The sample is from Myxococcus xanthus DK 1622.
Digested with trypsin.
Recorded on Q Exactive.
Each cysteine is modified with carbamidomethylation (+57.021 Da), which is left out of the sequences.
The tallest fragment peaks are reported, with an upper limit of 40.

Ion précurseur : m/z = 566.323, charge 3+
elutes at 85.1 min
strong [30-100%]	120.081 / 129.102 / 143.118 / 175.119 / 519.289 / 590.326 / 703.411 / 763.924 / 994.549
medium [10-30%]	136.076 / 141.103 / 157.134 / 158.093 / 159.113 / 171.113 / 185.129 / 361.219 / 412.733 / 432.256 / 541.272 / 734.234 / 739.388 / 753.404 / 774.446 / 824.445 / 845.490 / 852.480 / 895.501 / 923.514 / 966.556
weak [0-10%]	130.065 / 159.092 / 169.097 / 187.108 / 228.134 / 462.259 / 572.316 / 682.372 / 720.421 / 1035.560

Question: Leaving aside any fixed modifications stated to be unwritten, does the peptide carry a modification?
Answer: Modifications to report: none.

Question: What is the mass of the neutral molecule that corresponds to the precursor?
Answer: Taking the proton mass 1.00728 off the m/z and then multiplying by 3 gives 1695.947 Da.

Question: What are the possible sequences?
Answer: AVPREWLAALASASVR
Posterior probability: 99%

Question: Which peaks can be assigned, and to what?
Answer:
ion	m/z
y1	175.12
y3	361.22
y4	432.26
y5	519.29
y6	590.33
y7	703.41
y8	774.45
y9	845.49
y14 2+	763.92
b2	171.11
b6	739.39
b7	852.48
b8	923.51
b8 2+	462.26
b9	994.55
y1-NH3	158.09
y6-H2O	572.32
b15-NH3 2+	753.40
a2	143.12
a9	966.56
int LA-CO	157.13
int SV-CO	159.11
int SV-H2O	169.10
int LA	185.13
int SV	187.11
int PREWL	682.37
Imm-W	159.09

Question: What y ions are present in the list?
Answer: y1, y3, y4, y5, y6, y7, y8, y9 and y14.

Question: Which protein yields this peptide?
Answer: Formiminoglutamate deiminase (hutF, Q1DDK2), residues 217 to 232.

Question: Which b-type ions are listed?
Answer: b2, b6, b7, b8 and b9.